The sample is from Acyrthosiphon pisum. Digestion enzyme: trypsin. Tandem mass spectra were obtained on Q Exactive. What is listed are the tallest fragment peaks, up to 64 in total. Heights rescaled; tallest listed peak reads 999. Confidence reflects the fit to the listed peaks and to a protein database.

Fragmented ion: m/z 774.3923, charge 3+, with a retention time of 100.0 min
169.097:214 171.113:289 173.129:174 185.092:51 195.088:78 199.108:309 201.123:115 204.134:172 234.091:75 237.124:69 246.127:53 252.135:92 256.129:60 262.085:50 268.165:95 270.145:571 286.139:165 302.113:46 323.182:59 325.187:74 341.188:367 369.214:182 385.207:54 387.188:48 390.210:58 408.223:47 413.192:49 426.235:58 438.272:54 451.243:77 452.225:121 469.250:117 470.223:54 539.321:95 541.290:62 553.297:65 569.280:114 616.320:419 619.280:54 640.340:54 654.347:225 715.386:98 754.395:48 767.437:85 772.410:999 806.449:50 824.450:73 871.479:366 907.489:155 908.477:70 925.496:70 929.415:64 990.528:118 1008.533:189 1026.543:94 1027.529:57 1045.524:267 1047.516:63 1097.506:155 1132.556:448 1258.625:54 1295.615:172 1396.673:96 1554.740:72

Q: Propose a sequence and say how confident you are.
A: TPAVGIDLGTTYSC[Propionamide]VGVFQHGK (confident, 98%)

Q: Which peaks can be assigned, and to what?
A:
- y2+ +GK, 204.134
- y3+ +H, 341.188
- y4+ +Q, 469.250
- y5+ +F, 616.320
- y6+ +V, 715.386
- y7+ +G, 772.410
- y8+ +V, 871.479
- y9+ +C[Propionamide], 1045.524
- y10+ +S, 1132.556
- y11+ +Y, 1295.615
- y12+ +T, 1396.673
- y14+ +GT, 1554.740
- b2+ +TP, 199.108
- b3+ +A, 270.145
- b4+ +V, 369.214
- b5+ +G, 426.235
- b6+ +I, 539.321
- b7+ +D, 654.347
- b8+ +L, 767.437
- b9+ +G, 824.450
- b10+ +T, 925.496
- b11+ +T, 1026.543
- y3-H2O+, 323.182
- y4-H2O+, 451.243
- y4-NH3+, 452.225
- b3-H2O+, 252.135
- b5-H2O+, 408.223
- b9-H2O+, 806.449
- b10-H2O+, 907.489
- b11-H2O+, 1008.533
- b13-H2O+, 1258.625
- a2+, 171.113
- internal-PA, 169.097
- internal-HG, 195.088
- internal-SC[Propionamide]-CO, 234.091
- internal-SC[Propionamide], 262.085
- internal-PAV, 268.165
- internal-GID, 286.139
- internal-PAVG, 325.187
- internal-VGID, 385.207
- internal-DLGT, 387.188
- internal-FQH, 413.192
- internal-PAVGI, 438.272
- internal-PAVGID, 553.297

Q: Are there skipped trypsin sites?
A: There are none.

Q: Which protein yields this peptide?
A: Heat shock 70 kDa protein cognate 4 (A0A8R2A5A3), residues 5 to 26; the same sequence is also encoded elsewhere (other genes: 1).

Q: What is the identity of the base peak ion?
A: The annotation at m/z 772.410 is y7+, which stands for the last 7 residues (GVFQHGK), charge 1+.

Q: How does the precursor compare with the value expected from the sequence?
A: A theoretical m/z of 774.3913 puts the error at +1.2 ppm.